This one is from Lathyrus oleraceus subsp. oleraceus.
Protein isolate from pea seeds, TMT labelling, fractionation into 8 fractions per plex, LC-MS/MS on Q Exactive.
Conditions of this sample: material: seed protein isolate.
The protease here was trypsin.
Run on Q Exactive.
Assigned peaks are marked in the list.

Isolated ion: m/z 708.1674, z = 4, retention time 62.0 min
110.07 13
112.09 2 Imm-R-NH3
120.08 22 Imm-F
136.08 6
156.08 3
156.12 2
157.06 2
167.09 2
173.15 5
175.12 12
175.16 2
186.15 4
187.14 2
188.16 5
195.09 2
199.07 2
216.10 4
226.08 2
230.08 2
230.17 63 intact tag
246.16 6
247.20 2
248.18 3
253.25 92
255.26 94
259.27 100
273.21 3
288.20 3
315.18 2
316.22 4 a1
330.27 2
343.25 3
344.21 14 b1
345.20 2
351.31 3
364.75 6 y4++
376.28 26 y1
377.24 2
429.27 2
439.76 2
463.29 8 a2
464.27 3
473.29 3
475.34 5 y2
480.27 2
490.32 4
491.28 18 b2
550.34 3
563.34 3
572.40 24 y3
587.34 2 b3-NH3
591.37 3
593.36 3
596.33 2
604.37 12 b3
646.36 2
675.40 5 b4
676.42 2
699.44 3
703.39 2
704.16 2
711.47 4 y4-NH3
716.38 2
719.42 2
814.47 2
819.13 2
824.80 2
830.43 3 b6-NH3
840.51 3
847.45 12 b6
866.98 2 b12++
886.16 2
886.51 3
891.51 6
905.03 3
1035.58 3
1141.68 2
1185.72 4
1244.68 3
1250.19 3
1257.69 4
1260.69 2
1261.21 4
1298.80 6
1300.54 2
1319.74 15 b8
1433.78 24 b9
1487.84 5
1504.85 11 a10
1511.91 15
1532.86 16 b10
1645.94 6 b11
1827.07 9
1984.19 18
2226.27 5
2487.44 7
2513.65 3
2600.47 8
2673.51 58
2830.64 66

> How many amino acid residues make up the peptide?
It has 19 residues.

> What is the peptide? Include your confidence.
(tmt)-NFLAGDK(tmt)DNVISQIQRPVK(tmt) - very high

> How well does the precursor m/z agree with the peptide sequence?
Theory gives m/z 708.1693; the error is then -2.7 ppm.

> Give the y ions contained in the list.
y1, y2, y3 and y4.

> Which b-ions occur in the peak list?
b1, b2, b3, b4, b6, b8, b9, b10, b11 and b12.

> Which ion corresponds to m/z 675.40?
The annotation at m/z 675.40 is b4, which stands for the first 4 residues (NFLA), charge 1+.